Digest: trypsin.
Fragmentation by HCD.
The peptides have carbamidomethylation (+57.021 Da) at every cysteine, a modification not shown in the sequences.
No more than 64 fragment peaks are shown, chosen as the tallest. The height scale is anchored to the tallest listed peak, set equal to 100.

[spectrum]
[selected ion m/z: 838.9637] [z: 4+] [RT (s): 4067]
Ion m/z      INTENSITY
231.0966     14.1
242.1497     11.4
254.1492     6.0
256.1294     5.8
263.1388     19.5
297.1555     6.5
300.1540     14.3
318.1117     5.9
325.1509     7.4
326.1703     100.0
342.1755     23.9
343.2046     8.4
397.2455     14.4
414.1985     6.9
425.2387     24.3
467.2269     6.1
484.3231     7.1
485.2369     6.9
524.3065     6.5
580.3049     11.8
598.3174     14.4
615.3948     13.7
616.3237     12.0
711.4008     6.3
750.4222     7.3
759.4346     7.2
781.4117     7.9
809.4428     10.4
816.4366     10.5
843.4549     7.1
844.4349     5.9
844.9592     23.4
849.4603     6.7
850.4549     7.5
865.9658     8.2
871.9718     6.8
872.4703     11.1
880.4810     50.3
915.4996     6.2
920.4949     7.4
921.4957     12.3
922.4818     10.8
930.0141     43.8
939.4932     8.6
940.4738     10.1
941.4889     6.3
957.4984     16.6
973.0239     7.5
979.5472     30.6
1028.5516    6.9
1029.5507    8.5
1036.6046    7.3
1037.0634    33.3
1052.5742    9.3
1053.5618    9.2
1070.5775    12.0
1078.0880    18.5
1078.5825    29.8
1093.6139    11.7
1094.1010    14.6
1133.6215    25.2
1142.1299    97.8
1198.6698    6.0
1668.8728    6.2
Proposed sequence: LAGTSSVINNLPLDVVAATFNLQRNEARQLK, fairly high
Intensity explained: 66%
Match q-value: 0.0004
Measured neutral mass: 3351.826 Da
Residues the ladder does not order: L1-G3, T4-V7, I8-N9, P12-L13, T19-E26, A27-K31
Assignments: 615.3948 [y5], 809.4428 [y13(2+)], 844.9592 [y14(2+) +A], 880.4810 [y15(2+) +A], 930.0141 [y16(2+) +V], 979.5472 [y17(2+) +V], 1037.0634 [y18(2+) +D], 1142.1299 [y20(2+) +PL], 1198.6698 [y21(2+) +L], 242.1497 [b3 +LAG], 616.3237 [b7], 843.4549 [b9 +IN], 957.4984 [b10 +N], 1070.5775 [b11 +L], 871.9718 [y15-NH3(2+)], 921.4957 [y16-NH3(2+)], 1028.5516 [y18-NH3(2+)], 1133.6215 [y20-NH3(2+)], 598.3174 [b7-H2O], 711.4008 [b8-H2O], 939.4932 [b10-H2O], 940.4738 [b10-NH3], 1052.5742 [b11-H2O], 1053.5618 [b11-NH3], 326.1703 [PLD internal], 342.1755 [INN internal], 425.2387 [PLDV internal], 524.3065 [PLDVV internal], 872.4703 [y15-NH3(2+) isotope]